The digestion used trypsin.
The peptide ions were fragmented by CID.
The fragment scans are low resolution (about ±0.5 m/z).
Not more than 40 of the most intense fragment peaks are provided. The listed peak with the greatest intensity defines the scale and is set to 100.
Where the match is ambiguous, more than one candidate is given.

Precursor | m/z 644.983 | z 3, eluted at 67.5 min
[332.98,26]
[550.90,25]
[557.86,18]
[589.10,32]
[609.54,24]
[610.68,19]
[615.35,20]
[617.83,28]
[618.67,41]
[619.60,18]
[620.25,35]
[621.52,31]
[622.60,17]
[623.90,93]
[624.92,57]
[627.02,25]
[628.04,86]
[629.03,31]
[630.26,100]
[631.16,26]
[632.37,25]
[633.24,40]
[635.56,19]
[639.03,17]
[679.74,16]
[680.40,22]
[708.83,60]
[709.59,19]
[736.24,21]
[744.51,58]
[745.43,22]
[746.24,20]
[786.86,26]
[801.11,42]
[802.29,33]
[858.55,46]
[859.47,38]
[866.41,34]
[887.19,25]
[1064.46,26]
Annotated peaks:
  744.51 y(12)(2+)
  858.55 y(14)(2+)
  801.11 y(13)(2+)
  589.10 y(5)
  332.98 b(3)
  550.90 y(9)(2+)
  887.19 y(15)(2+)
  615.35 y(10)(2+)
  639.03 precursor-H2O(3+)
  679.74 y(11)(2+)
Leading candidate: C(cam)GDLEEELK(cam)NVTNNLK
Confidence: doubtful
Also possible: C(cam)GDLEEELKNVTNNLK(cam) - doubtful; C(cam)GDLEEE(cam)LKNVTNNLK - doubtful
Measured neutral mass: 1931.927 Da